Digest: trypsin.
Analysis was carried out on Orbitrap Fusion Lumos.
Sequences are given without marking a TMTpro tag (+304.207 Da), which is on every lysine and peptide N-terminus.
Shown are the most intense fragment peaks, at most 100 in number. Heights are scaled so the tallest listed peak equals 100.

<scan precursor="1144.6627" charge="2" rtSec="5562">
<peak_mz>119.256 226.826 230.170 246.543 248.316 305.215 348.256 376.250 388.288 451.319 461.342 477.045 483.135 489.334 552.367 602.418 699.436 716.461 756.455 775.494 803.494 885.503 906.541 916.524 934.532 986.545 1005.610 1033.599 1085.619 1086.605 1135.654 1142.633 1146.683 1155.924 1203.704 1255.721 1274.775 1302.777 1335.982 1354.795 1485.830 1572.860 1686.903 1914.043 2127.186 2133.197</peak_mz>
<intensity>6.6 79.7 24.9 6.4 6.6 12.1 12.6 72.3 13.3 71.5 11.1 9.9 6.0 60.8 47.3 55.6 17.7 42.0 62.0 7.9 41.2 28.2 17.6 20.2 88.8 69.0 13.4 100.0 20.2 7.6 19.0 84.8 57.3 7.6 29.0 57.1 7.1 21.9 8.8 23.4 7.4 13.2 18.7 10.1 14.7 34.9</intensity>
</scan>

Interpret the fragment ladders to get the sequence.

From precursor m/z 1144.6627 and charge 2+, the neutral mass comes to 2287.311 Da.

Series: y; read from: C-terminus; start: water plus a proton (19.018):
y1 451.319: +432.301 = K(+304.21)
y2 552.367: +101.048 = T
y3 699.436: +147.069 = F
y4 756.455: +57.019 = G
y5 885.503: +129.048 = E
y6 986.545: +101.042 = T
y7 1085.619: +99.074 = V
y8 1142.633: +57.014 = G
y9 1255.721: +113.088 = L/I
y10 1354.795: +99.074 = V
y11 1485.830: +131.035 = M
y12 1572.860: +87.030 = S
y13 1686.903: +114.043 = N
From the last y ion up to MH+: 601.42 = an unresolved gap

Reading the b ions from the N-terminus, with a proton (1.007) as the start:
b1 376.250: +375.243 = A with the terminal +304.21
b2 489.334: +113.084 = L/I
b3 602.418: +113.084 = L/I
b4 716.461: +114.043 = N
b5 803.494: +87.033 = S
b6 934.532: +131.038 = M
b7 1033.599: +99.067 = V
b8 1146.683: +113.084 = L/I
b9 1203.704: +57.021 = G
b10 1302.777: +99.073 = V

We match the spectrum to ALLNSMVIGVTEGFTK, calculated mass 2287.311 Da. Caveat: nothing in these steps tells L from I.

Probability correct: 99%
Fragment annotation:
- 305.215: intact tag
- 348.256: a1+
- 376.250: b1+
- 451.319: y1+
- 461.342: a2+
- 489.334: b2+
- 552.367: y2+
- 602.418: b3+
- 699.436: y3+
- 716.461: b4+
- 756.455: y4+
- 775.494: a5+
- 803.494: b5+
- 885.503: y5+
- 906.541: a6+
- 916.524: b6-H2O+
- 934.532: b6+
- 986.545: y6+
- 1005.610: a7+
- 1033.599: b7+
- 1085.619: y7+
- 1135.654: parent-H2O++
- 1142.633: y8+
- 1146.683: b8+
- 1203.704: b9+
- 1255.721: y9+
- 1274.775: a10+
- 1302.777: b10+
- 1354.795: y10+
- 1485.830: y11+
- 1572.860: y12+
- 1686.903: y13+